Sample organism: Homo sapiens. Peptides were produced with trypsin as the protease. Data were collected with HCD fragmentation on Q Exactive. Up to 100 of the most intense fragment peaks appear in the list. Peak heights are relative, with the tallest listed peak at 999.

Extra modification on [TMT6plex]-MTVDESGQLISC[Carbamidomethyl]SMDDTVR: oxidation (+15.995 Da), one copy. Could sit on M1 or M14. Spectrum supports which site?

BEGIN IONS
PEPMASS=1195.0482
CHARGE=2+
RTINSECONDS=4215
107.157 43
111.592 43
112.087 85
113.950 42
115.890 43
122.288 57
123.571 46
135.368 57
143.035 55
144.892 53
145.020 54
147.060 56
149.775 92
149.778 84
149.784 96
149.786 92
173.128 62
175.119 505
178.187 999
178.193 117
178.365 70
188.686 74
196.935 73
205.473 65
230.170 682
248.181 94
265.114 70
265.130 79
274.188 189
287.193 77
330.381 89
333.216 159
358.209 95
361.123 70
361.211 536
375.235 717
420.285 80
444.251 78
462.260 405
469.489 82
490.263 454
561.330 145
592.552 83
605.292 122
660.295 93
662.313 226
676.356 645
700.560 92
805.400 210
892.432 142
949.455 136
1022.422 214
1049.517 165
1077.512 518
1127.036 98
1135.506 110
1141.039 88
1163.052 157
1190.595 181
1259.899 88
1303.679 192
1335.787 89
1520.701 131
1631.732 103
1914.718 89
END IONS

M14 bears the modification, and the peptide is [TMT6plex]-MTVDESGQLISC[Carbamidomethyl]SM[Oxidation]DDTVR. M14 accounts for b1+ at 361.211, b4+ at 676.356 and b8+ at 1077.512, which M1 cannot do.

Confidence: confident, 99%
Peak annotations: y1+ 175.12; y2+ 274.19; y3+ 375.24; y4+ 490.26; y5+ 605.29; b1+ 361.21; b2+ 462.26; b3+ 561.33; b4+ 676.36; b5+ 805.40; b6+ 892.43; b7+ 949.46; b8+ 1077.51; b9+ 1190.60; b10+ 1303.68; y3-NH3+ 358.21; y9-CH4SO+ 1022.42; y10-CH4SO+ 1135.51; y14-CH4SO+ 1520.70; b2-H2O+ 444.25; a1+ 333.22; a8+ 1049.52; prec-CH4SO++ 1163.05; imm R-NH3 112.09; whole tag 230.17